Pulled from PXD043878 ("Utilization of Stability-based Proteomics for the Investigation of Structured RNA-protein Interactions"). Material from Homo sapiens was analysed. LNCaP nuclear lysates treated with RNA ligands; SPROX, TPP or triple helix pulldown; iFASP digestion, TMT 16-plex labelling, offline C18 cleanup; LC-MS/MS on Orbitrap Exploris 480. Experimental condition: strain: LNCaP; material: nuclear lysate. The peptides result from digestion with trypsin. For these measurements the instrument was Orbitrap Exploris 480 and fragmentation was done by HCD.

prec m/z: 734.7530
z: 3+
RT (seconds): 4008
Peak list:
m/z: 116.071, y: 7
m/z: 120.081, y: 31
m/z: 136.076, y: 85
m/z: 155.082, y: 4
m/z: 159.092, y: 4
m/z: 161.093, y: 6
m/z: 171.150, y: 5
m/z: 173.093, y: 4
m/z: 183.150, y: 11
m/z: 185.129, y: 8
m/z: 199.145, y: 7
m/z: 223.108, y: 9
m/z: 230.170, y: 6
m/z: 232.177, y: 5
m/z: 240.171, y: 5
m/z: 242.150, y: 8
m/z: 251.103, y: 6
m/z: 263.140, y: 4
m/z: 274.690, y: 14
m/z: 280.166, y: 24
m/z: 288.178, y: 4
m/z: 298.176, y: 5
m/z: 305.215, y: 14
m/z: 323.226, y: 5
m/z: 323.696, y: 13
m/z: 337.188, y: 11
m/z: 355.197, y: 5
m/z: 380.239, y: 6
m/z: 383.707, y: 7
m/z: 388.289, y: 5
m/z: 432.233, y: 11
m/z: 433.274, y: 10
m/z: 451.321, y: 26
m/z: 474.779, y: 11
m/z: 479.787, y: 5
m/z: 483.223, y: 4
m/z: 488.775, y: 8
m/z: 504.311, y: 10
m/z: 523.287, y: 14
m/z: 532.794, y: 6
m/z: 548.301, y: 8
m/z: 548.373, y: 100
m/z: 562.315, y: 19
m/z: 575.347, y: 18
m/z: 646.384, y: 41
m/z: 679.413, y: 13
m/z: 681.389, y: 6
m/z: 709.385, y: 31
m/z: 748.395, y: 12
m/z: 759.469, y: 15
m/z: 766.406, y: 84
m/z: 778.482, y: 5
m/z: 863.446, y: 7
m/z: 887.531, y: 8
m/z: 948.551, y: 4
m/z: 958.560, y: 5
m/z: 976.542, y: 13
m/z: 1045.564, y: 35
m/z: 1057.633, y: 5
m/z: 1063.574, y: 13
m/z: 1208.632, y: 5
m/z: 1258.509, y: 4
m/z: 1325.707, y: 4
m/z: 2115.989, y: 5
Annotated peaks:
F immonium 120.08
Y immonium 136.08
internal-GP 155.08
internal-VV-CO 171.15
internal-VV 199.15
internal-SY-CO 223.11
internal-SY 251.10
internal-YV 263.14
y2(2+) 274.69
internal-PIS-H2O 280.17
internal-PIS 298.18
cleaved tag 305.22
internal-GPIS 355.20
b1 433.27
y1 451.32
y2 548.37
b2 562.32
y3 679.41
a3 681.39
b3 709.39
b4-H2O 748.40
b4 766.41
y4 778.48
a6 948.55
b6 976.54
b7-H2O 1045.56
b7 1063.57
b8-H2O 1208.63
b9 1325.71
Plausible peptides:
#1 (tmtpro)-QEFGPISYVVVMPK(tmtpro) - 99%
PTMs: a TMTpro tag on the N-terminus and a TMTpro tag on K14 | Share of listed intensity explained: 67% | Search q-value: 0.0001 | Species: Homo sapiens | Precursor neutral mass: 2201.237 Da